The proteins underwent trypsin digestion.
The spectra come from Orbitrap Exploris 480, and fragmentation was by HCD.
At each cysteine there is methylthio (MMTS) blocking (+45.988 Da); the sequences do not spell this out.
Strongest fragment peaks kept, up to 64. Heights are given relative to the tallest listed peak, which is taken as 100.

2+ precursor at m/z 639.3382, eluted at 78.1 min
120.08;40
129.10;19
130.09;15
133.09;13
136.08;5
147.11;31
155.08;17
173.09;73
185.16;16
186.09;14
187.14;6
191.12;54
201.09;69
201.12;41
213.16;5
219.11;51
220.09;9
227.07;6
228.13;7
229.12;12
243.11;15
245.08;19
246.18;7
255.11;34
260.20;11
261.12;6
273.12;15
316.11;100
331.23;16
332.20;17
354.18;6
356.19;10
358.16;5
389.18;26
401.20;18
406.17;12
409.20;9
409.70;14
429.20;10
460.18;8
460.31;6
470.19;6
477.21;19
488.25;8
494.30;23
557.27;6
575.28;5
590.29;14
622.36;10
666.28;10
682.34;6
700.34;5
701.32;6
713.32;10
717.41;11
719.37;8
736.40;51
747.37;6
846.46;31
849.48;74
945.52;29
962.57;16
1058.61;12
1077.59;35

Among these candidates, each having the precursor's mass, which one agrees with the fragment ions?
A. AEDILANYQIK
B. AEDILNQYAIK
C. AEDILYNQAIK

B

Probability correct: 0.99
Identified fragments: y1-H2O 129.10, y1-NH3 130.09, immonium Y 136.08, y1 147.11, a2 173.09, b2 201.09, internal-DI-CO 201.12, internal-ED-H2O 227.07, internal-LN 228.13, internal-DI 229.12, internal-NQ 243.11, internal-ED 245.08, y2 260.20, b3 316.11, y3 331.23, internal-LNQ 356.19, internal-EDI 358.16, a4 401.20, internal-NQY 406.17, b4 429.20, internal-NQYA 477.21, y4 494.30, y5 622.36, y6-NH3 719.37, y6 736.40, y7 849.48, y8 962.57, y9 1077.59